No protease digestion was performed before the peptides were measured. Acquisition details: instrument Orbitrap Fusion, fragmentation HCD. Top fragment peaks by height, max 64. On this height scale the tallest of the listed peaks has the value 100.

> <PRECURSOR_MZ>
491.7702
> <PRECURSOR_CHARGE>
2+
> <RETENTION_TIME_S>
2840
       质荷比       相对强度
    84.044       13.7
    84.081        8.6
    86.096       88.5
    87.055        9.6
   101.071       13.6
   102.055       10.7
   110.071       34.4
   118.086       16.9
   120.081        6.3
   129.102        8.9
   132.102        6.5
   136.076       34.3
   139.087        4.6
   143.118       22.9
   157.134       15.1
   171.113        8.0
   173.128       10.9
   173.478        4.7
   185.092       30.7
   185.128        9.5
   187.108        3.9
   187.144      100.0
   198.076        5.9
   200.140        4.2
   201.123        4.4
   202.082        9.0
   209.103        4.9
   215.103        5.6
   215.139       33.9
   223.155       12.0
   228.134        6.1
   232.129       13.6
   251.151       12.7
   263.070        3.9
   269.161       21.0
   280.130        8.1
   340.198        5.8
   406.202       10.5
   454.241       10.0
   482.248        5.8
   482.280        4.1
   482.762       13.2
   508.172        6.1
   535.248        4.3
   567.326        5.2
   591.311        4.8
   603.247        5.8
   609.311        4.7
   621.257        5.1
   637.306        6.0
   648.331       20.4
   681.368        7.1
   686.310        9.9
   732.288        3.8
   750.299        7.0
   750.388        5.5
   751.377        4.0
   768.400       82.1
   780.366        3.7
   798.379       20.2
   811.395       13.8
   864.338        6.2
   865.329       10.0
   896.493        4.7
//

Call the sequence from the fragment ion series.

Converting the precursor at m/z 491.7702 (2+) to neutral mass gives 981.526 Da.

y series, read from the C-terminus, starting from water plus a proton (19.018):
y1 132.102: +113.084 = L/I
y2 269.161: +137.059 = H
y3 340.198: +71.037 = A
y4 454.241: +114.043 = N
y5 567.326: +113.085 = L/I
y6 681.368: +114.042 = N
y7 768.400: +87.032 = S
From the final y ion to the full peptide (MH+): 214.13 = a gap that fits L/I + T (order open)

Result: <gap 214.13>SNLNAHL, incomplete where a mass is shown. L is written for L/I.

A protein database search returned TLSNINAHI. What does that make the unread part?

- TL: calculated 214.132, observed 214.13
The peptide's calculated mass is 981.524 Da.

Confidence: secure, 99%
Matched peaks: 187.14 is a2, 86.10 is imm. L/I, 768.40 is y7, 110.07 is imm. H, 215.14 is b2, 269.16 is y2, 482.76 is precursor-H2O²⁺, 251.15 is y2-H2O, 173.13 is int. LS-CO, 454.24 is y4, 87.06 is imm. N, 202.08 is int. SN, 681.37 is y6, 132.10 is y1, 228.13 is int. NI, 340.20 is y3, 750.39 is y7-H2O, 567.33 is y5, 209.10 is int. AH, 201.12 is int. LS, 200.14 is int. NI-CO, 751.38 is y7-NH3